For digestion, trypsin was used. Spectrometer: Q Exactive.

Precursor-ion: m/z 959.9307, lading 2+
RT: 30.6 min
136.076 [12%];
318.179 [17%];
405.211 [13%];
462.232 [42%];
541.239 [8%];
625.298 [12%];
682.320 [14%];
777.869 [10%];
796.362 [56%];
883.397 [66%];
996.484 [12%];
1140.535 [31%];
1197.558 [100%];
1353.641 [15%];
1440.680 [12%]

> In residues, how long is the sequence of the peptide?
23 residues long.

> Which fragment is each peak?
imm Y 136.076
y4+ 318.179
y5+ 405.211
y6+ 462.232
y7+ 625.298
y8+ 682.320
y19++ 777.869
y10+ 796.362
y11+ 883.397
y12+ 996.484
y14+ 1140.535
y15+ 1197.558
y16+ 1353.641
y17+ 1440.680

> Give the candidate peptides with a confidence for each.
YGSGGGSK(+27.99)GGSISGGGYGSGGGK (prob. 90%)